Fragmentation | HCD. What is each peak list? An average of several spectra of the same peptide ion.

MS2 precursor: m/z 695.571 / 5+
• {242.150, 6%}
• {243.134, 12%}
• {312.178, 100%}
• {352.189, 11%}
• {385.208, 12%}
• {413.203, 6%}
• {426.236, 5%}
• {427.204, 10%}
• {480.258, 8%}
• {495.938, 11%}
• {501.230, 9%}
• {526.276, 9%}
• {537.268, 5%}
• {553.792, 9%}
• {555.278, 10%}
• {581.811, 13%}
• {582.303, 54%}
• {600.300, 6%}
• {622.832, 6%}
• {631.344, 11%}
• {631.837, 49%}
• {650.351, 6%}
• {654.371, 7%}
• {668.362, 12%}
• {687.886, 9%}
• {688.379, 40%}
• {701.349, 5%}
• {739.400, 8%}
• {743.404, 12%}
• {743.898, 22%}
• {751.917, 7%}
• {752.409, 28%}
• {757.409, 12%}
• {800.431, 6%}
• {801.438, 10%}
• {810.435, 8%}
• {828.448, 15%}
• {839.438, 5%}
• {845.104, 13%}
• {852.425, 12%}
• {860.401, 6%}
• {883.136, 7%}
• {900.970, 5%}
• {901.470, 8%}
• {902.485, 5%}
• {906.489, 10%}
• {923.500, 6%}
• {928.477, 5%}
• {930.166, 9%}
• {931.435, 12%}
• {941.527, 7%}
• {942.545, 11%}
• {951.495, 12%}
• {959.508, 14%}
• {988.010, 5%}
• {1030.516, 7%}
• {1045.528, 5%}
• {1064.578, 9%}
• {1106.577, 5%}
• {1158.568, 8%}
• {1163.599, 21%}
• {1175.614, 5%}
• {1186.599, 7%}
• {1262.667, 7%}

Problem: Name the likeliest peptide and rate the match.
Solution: AALESTLAAITESLKEGDAVQLVGFGTFKVN[Deamidated]HR
Est. probability: 0.99

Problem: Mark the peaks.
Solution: 242.150 QL internal, 243.134 LE internal, 312.178 y2+, 385.208 b4+, 427.204 y3+, 480.258 y8++, 526.276 y4+, 553.792 y9++, 555.278 b6-H2O+, 582.303 y10++, 622.832 y11-H2O++, 631.837 y11++, 654.371 y5+, 668.362 b7-H2O+, 688.379 y12++, 739.400 y20+++, 743.404 y13-H2O++, 743.898 y13-NH3++, 752.409 y13++, 757.409 b8+, 801.438 y6+, 810.435 b9-H2O+, 828.448 b9+, 845.104 y23+++, 900.970 b18++, 901.470 b18++ M+1, 902.485 y7+, 906.489 y25+++, 930.166 y26+++, 941.527 b10+, 959.508 y8+, 988.010 y18++, 1106.577 y9+, 1163.599 y10+, 1262.667 y11+